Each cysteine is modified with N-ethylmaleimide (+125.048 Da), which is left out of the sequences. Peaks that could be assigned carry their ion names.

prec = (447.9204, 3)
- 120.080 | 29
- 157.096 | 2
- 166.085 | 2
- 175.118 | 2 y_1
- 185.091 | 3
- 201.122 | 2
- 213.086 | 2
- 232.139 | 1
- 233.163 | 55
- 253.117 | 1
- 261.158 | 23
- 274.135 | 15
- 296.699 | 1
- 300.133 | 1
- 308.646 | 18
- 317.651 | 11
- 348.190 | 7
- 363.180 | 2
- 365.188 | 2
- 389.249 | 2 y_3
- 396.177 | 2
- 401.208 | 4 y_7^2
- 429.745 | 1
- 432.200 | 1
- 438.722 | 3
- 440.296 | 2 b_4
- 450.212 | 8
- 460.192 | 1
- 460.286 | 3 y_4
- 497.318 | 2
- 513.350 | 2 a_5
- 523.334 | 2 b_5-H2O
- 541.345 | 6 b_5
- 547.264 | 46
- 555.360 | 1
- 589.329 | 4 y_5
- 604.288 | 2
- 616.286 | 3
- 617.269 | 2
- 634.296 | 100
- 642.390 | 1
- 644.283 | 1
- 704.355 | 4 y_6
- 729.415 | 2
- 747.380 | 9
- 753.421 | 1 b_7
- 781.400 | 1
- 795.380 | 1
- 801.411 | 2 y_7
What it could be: {"RILGTPDEATLR": "good, 90%"}
Mods: none | Precursor mass error: -1.4 ppm | Matched intensity: 8% | Cleavages seen: 7 of 11 | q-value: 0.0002 | Observed mass: 1340.739 Da | Peptide ends: one end was not made by the enzyme | Residues whose order the peaks leave open: R1-G4, T10-L11

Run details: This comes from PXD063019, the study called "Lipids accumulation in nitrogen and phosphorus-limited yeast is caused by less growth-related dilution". Species listed for the study: Yarrowia lipolytica and Rhodotorula toruloides. For digestion, trypsin was used. Fragmentation was done with HCD.